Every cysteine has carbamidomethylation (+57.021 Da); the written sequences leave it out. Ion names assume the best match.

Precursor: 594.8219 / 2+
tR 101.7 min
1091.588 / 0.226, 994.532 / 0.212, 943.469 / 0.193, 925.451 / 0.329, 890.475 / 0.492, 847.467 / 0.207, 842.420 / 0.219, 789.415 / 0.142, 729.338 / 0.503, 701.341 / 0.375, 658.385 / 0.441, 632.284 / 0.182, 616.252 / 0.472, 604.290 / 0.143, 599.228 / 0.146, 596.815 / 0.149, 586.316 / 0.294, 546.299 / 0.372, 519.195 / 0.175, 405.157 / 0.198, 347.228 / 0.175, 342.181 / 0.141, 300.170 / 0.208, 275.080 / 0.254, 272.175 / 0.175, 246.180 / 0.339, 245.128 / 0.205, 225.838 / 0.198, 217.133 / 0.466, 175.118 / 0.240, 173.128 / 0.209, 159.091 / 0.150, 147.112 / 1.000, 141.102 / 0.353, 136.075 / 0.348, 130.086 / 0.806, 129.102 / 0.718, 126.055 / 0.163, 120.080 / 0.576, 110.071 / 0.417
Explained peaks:
120.08 imm(F)
129.10 y1-H2O
130.09 y1-NH3
147.11 y1
217.13 internal PF-CO
245.13 internal PF
246.18 y2
275.08 internal CN
342.18 b3
347.23 y3
405.16 internal PFC
546.30 y9^2+
586.32 parent-NH3^2+
599.23 b5-NH3
616.25 b5
632.28 internal PFCNL
701.34 a6
729.34 b6
842.42 b7
847.47 y7
925.45 b8-H2O
943.47 b8
994.53 y8
1091.59 y9
Peptide call: PPFCNLLTVK
Probability: 99%
Modifications: only the fixed ones | Precursor error: -6.7 ppm | Backbone bonds with an ion: 8 of 9 | Species: Homo sapiens | Observed mass: 1187.629 Da | Termini: one end was not made by the enzyme

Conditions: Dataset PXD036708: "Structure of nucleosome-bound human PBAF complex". The sample comes from Homo sapiens. Sample details: strain: Expi293F; material: purified recombinant PBAF complex bound to acetylated nucleosome; treatment: DSS cross-linking with ADP-BeF3. Digestion: trypsin. Data were collected with HCD fragmentation on Q Exactive.